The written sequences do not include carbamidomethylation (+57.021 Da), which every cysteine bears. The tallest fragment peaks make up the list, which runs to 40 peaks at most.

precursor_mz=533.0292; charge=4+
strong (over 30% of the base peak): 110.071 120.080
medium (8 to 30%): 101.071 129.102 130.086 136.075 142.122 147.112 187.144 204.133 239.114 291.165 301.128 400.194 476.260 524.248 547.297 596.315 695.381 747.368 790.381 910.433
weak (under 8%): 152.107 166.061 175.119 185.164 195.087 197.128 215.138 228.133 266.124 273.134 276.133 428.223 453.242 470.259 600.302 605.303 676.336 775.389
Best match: LTTHQFQLLHYFATHSGK
Posterior probability: 0.99
Mods: none; Precursor error: +1.1 ppm; Cleavages seen: 11 of 17; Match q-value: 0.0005; Observed mass: 2128.088 Da
Peak labels:
101.071  immonium Q
110.071  immonium H
120.080  immonium F
129.102  y1-H2O
130.086  y1-NH3
136.075  immonium Y
147.112  y1
187.144  a2
197.128  b2-H2O
204.133  y2
215.138  b2
239.114  internal-TH
266.124  internal-HQ
273.134  internal-HY-CO
276.133  internal-QF
291.165  y3
301.128  internal-HY
428.223  y4
453.242  b4
476.260  b8-H2O^2
524.248  y9^2
600.302  y6
605.303  y15^3
747.368  y7
910.433  y8

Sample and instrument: Proteins were proteolysed with trypsin. The spectra come from Q Exactive, and fragmentation was by HCD.